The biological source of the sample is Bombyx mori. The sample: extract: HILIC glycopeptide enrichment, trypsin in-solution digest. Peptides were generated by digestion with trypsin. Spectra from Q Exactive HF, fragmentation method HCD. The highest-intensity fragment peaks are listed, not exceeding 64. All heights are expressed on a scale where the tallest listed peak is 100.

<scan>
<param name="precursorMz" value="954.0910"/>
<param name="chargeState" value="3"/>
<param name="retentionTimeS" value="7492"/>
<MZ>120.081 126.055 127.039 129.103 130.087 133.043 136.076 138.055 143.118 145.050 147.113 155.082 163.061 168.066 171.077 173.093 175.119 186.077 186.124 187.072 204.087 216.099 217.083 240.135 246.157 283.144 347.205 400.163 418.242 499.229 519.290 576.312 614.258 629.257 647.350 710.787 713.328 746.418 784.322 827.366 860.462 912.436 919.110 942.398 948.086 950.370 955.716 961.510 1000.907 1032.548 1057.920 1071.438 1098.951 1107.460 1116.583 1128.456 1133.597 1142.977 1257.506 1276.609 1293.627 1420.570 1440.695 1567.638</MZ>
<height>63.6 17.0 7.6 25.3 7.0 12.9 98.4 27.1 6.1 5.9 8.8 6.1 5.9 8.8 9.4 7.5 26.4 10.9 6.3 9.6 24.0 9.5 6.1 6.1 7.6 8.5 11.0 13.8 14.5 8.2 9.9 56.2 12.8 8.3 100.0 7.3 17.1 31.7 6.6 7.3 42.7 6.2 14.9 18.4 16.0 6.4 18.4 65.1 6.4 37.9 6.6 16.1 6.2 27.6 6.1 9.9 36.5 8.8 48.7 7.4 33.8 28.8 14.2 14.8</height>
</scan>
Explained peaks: 175.119 (y1 +R); 246.157 (y2 +A); 347.205 (y3 +T); 418.242 (y4 +A); 519.290 (y5 +T); 576.312 (y6 +G); 647.350 (y7 +A); 746.418 (y8 +V); 860.462 (y9 +N); 961.510 (y10 +T); 1032.548 (y11 +A); 1133.597 (y12 +T); 1293.627 (y13 +C[Carbamidomethyl]); 1440.695 (y14 +F); 400.163 (b3 +FDH); 499.229 (b4 +V); 614.258 (b5 +D); 713.328 (b6 +V); 827.366 (b7 +N); 942.398 (b8 +D); 1071.438 (b9 +E); 1128.456 (b10 +G); 1257.506 (b11 +E); 629.257 (b11^2); 1420.570 (b12 +Y); 710.787 (b12^2); 1567.638 (b13 +F); 784.322 (b13^2); 1000.907 (b17^2); 1057.920 (b18^2 +N); 1107.460 (b19^2 +V); 1142.977 (b20^2 +A); 1276.609 (y13-NH3); 1098.951 (b19-NH3^2); 948.086 (parent-H2O^3); 155.082 (internal TA-H2O); 173.093 (internal TA); 187.072 (internal EG); 216.099 (internal TN); 120.081 (imm. F); 133.043 (imm. C(cam)); 136.076 (imm. Y)
Plausible peptides:
- FDHVDVNDEGEYFC[Carbamidomethyl]TATNVAGTATAR (prob. 99%)
Mods: carbamidomethylation on C14
Monoisotopic mass: 2859.2406 Da
Cleavages seen: 23 of 25
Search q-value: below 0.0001